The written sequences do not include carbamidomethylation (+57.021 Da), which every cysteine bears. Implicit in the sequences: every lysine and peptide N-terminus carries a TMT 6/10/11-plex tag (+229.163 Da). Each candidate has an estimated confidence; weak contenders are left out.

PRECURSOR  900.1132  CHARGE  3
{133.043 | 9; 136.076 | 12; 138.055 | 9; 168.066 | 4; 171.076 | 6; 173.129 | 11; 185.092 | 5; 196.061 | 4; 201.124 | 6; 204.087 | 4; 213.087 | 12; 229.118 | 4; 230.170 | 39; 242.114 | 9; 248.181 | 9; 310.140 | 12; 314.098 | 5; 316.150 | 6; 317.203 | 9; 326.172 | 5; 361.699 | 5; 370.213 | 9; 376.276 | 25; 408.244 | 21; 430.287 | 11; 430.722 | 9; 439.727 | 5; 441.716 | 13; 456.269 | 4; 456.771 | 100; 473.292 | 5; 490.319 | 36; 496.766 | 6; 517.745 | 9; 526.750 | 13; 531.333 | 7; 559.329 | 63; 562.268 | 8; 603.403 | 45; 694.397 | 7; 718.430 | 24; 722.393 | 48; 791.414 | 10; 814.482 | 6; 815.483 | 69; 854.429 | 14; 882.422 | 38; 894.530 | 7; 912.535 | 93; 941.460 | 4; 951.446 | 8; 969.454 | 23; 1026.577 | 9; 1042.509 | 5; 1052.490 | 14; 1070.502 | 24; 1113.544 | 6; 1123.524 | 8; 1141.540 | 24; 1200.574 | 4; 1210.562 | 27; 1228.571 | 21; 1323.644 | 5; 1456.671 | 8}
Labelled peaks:
456.771 → y6^2
912.535 → y6
815.483 → y5
559.329 → b3
722.393 → b4
603.403 → y3
230.170 → whole tag
882.422 → b5
490.319 → y2
1210.562 → b9-H2O
376.276 → y1
1070.502 → b7
718.430 → y4
1141.540 → b8
969.454 → b6
408.244 → y5^2
1228.571 → b9
854.429 → a5
1052.490 → b7-H2O
310.140 → int PPD
136.076 → imm Y
213.087 → int PD
173.129 → int SI-CO
430.287 → b2
1026.577 → y7
133.043 → imm C(cam)
317.203 → b1
1123.524 → b8-H2O
1456.671 → b11
951.446 → b6-H2O
894.530 → y6-H2O
694.397 → a4
531.333 → a3
201.124 → int SI
316.150 → int SID
1113.544 → a8
1323.644 → b10-H2O
1042.509 → a7
473.292 → y2-NH3
185.092 → int PD-CO
326.172 → int PDL
229.118 → int ID
1200.574 → a9
941.460 → a6
Peptide matches:
* SLEYCSTASIDSENPPDLNK	99%
Mods: only the fixed ones
Elemental formula: C109[13C]8H186N26[15N]2O42S
Monoisotopic mass: 2697.3209 Da
Mass error: -1.2 ppm
Intensity explained: 86%
Bond coverage: 17 of 19
Source protein: DNA-dependent protein kinase catalytic subunit (PRKDC, P78527)
Species: Homo sapiens
Neutral mass: 2697.318 Da
Order taken from the database: I10-D11, S12-E13

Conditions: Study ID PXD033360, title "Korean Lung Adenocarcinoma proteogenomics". Sample species: Homo sapiens. Recorded for this sample: material: lung tissue; clinical group: never-smoker lung adenocarcinoma without EGFR or ALK alteration; extract: tryptic peptides, high-pH reversed-phase fraction, global proteome; fraction: 24. The protease used was trypsin. These are HCD spectra acquired on Q Exactive.